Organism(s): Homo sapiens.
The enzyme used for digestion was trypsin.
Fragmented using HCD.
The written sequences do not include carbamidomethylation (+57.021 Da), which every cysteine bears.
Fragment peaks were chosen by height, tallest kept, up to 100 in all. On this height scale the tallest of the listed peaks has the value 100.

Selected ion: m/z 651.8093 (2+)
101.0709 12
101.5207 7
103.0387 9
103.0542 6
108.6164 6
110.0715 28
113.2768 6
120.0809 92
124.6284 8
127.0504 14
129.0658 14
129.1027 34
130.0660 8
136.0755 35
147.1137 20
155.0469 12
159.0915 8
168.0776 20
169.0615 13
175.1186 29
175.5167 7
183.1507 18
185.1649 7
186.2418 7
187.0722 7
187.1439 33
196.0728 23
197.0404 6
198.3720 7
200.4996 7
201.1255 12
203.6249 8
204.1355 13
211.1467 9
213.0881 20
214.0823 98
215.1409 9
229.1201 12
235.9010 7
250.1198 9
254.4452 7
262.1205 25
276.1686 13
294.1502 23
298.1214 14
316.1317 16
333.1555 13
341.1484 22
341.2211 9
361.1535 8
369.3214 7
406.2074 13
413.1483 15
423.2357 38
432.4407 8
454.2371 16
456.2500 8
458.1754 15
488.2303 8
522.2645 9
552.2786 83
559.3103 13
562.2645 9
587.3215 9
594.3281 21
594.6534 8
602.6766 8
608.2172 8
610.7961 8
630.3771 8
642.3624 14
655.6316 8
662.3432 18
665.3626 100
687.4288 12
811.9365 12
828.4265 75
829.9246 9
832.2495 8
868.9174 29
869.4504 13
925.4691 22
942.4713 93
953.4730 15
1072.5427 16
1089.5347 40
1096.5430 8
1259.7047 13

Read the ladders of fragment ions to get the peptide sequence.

Precursor neutral mass is 1301.604 Da (m/z 651.8093, charge state 2+).

The y series goes from the C-terminus, and its starting value is water plus a proton (19.018):
y1 175.1186: +156.1008 = R
y2 276.1686: +101.0500 = T
y3 423.2357: +147.0671 = F
y4 552.2786: +129.0429 = E
y5 665.3626: +113.0840 = L/I
y6 828.4265: +163.0639 = Y
y7 942.4713: +114.0448 = N
y8 1089.5347: +147.0634 = F
What remains between the final y ion and the whole peptide (MH+)? 213.08 = an unassigned stretch

b series, reading in from the N-terminus, initial value a proton (1.007):
b? 214.0823: +213.0750 = an unassigned stretch
b? 361.1535: +147.0712 = F

Together the steps give (213.0750 Da)FNYLEFTR, with each open stretch written as its mass. L = Leu or Ile.

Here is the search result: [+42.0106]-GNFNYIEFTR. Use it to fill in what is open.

- [+42.0106]-GN: calculated 213.075, observed 213.0750
Whole peptide: calculated 1301.604 Da, measured 1301.604.

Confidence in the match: 99%
Fragment assignments: 120.0809 -> imm F | 136.0755 -> imm Y | 175.1186 -> y1 | 196.0728 -> b2-H2O | 214.0823 -> b2 | 262.1205 -> int(NF) | 276.1686 -> y2 | 333.1555 -> a3 | 361.1535 -> b3 | 406.2074 -> y3-NH3 | 423.2357 -> y3 | 552.2786 -> y4 | 665.3626 -> y5 | 828.4265 -> y6 | 942.4713 -> y7 | 1089.5347 -> y8